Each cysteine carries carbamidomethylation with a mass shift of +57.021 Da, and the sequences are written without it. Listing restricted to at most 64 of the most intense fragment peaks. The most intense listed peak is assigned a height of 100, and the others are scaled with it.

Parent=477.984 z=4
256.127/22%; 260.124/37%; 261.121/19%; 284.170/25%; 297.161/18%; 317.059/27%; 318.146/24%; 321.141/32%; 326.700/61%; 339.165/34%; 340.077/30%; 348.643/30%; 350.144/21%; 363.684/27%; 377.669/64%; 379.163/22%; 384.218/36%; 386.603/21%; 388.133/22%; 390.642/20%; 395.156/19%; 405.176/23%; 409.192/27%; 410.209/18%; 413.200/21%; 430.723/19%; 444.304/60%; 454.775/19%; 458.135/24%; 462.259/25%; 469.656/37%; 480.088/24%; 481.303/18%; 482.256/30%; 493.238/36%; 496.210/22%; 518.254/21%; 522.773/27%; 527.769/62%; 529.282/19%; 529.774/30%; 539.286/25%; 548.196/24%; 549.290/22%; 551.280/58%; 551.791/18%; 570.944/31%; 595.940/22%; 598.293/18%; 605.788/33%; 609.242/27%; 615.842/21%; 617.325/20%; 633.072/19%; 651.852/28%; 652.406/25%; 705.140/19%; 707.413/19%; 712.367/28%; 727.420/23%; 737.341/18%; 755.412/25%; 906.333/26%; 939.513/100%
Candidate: QLDATYYDTADHALRR (highly likely)
Modified residues: none; Elemental formula: C82H125N25O28; Matched intensity: 23%; Cleavages seen: 6 of 15; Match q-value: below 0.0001; Source protein: Triphosphate tunnel metalloenzyme family protein (CCNA_03637, A0A0H3CDM4); Protein positions: 49-64; Organism: Caulobacter vibrioides; Order not fixed by the main ion series: Q1-D3, A4-Y7, T9-A10, H12-A13, L14-R16
Interpreted peaks: 939.51: y8 | 527.77: y9^2+ | 326.70: y5^2+ | 444.30: y3 | 384.22: y6^2+ | 339.17: b3-H2O | 652.41: y5 | 518.25: y13^3+ | 410.21: b4-H2O

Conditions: This one is from Caulobacter vibrioides NA1000. The protein sample was treated with trypsin for digestion. What were the spectra measured on? timsTOF Pro.